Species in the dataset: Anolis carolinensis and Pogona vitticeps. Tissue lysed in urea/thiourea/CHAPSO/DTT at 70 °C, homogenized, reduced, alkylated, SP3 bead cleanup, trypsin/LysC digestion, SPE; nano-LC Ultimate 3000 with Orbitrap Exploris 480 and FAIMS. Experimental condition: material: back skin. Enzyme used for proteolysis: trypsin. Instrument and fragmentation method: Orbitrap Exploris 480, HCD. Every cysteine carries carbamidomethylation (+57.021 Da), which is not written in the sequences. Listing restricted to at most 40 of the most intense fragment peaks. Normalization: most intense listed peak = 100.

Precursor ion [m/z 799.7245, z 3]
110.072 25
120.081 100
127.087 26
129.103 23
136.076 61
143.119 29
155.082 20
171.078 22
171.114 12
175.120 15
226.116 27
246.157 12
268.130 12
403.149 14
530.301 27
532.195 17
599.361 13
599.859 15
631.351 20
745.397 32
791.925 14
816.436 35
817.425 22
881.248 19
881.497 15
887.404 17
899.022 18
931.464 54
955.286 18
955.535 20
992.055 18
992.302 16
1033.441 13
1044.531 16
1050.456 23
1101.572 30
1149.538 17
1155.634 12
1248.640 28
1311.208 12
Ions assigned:
120.081  imm(F)
136.076  imm(Y)
931.464  y9
816.436  y8
745.397  y7
1101.572  y11
143.119  internal GL-CO
1248.640  y12
530.301  y5
127.087  internal GP-CO
1050.456  b10
155.082  internal GP
631.351  y6
887.404  b9
1149.538  b11
175.120  y1
1033.441  b10-NH3
246.157  y2
171.114  internal GL
Suggested sequence: VYGPDNSPGYVFGLDANTGQVAR, 99%
Monoisotopic mass: 2396.1397 Da | Intensity explained: 61% | Bond coverage: 11 of 22 | From protein: Collagen alpha-1(XVIII) chain isoform X1 (COL18A1, A0ABM5F848) | Location: 304-326 | Precursor neutral mass: 2396.152 Da | Residues whose order the peaks leave open: V1-G9, G13-L14, G19-V21